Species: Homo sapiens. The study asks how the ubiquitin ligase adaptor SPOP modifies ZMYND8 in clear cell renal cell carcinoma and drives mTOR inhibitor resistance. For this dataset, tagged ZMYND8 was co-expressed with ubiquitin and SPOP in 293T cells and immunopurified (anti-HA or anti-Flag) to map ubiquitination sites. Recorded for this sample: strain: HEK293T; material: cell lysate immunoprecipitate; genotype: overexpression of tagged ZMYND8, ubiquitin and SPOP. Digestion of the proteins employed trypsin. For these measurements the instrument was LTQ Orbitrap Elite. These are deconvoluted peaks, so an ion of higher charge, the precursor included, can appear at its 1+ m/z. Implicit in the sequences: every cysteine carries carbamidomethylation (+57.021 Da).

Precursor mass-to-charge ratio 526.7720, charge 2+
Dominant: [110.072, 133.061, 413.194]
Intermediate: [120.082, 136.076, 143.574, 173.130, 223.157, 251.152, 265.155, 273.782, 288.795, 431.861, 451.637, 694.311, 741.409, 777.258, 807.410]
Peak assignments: 133.061 y1 +N | 694.311 b6 | 807.410 b7 +L | 110.072 H immonium
Candidate: AEHDQLLLN
Estimated confidence: moderate, 75%
Precursor neutral mass: 1051.529 Da